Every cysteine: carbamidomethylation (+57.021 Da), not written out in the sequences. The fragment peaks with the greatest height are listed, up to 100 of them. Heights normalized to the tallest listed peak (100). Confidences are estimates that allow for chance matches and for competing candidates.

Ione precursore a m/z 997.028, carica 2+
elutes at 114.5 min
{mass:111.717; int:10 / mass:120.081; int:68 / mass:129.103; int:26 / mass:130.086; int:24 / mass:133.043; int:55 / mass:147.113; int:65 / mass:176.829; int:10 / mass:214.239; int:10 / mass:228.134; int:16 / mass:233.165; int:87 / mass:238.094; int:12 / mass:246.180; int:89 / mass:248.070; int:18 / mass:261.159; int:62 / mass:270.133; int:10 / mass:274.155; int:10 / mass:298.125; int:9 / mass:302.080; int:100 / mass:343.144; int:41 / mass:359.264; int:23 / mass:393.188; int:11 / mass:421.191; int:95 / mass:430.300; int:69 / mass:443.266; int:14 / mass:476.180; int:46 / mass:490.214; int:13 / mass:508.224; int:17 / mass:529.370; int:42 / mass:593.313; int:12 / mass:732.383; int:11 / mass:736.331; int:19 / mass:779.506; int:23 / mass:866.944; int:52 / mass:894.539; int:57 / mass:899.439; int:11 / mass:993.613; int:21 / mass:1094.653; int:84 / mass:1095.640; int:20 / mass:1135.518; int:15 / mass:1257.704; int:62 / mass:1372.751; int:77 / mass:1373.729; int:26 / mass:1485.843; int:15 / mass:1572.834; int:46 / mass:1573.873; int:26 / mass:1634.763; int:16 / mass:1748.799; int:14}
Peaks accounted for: y1 = 147.11 | y2 = 246.18 | y3 = 359.26 | y4 = 430.30 | y5 = 529.37 | y7 = 779.51 | y8 = 894.54 | y9 = 993.61 | y10 = 1094.65 | y11 = 1257.70 | y12 = 1372.75 | y13 = 1485.84 | y14 = 1572.83 | y15++ = 866.94 | b2 = 261.16 | b3 = 421.19 | b4 = 508.22 | b6 = 736.33 | b14 = 1634.76 | y1-H2O = 129.10 | y1-NH3 = 130.09 | b4-H2O = 490.21 | a2 = 233.17 | a3 = 393.19 | internal CS = 248.07 | internal CSLD = 476.18 | imm F = 120.08 | imm C(cam) = 133.04
Suggested sequence: FLCSLDYTVDHIVAIVK (confidence 99%)
Mods: only the fixed ones; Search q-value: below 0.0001; Precursor neutral mass: 1992.041 Da; Residues the ladder does not order: F1-L2, H11-I12

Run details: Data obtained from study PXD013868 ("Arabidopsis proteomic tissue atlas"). In terms of species, the sample is from Arabidopsis thaliana. Experimental condition: strain: Columbia-0; genotype: wild type. Proteolytic enzyme: trypsin. Mass spectrometer: Q Exactive HF. Fragmentation method: HCD.